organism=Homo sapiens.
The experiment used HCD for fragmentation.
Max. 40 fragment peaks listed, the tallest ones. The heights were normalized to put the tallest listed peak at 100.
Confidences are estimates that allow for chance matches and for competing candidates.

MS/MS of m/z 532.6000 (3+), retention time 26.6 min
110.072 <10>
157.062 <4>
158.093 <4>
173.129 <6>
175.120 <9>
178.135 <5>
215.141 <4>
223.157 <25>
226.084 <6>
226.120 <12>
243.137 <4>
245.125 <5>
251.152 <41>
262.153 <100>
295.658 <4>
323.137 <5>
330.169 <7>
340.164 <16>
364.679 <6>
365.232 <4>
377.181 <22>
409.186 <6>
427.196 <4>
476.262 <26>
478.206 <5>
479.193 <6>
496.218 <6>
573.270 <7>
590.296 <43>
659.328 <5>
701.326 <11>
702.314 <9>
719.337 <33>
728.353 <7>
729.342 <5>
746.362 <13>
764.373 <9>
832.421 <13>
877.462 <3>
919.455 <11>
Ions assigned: 175.120 [y1 +R], 262.153 [y2 +S], 377.181 [y3 +D], 590.296 [y5 +NV], 719.337 [y6 +E], 832.421 [y7 +L], 919.455 [y8 +S], 251.152 [b2 +HI], 476.262 [b4 +PQ], 295.658 [b5 2+ +N], 764.373 [b7 +SS], 877.462 [b8 +L], 158.093 [y1-NH3], 245.125 [y2-NH3], 573.270 [y5-NH3], 701.326 [y6-H2O], 702.314 [y6-NH3], 659.328 [b6-H2O], 330.169 [b6-H2O 2+], 746.362 [b7-H2O], 223.157 [a2], 215.141 [internal LE-CO], 226.120 [internal PQ], 243.137 [internal LE], 340.164 [internal PQN], 427.196 [internal PQNS], 110.072 [imm H]
Ranking:
- HIPQNSSLENVDSR | confident
PTMs: none | Calculated monoisotopic mass: 1594.7699 Da | Matched intensity: 87% | Bond coverage: 10 of 13 | Organism: Homo sapiens | Observed mass: 1594.778 Da | Residues whose order the peaks leave open: H1-I2, P3-Q4, N10-V11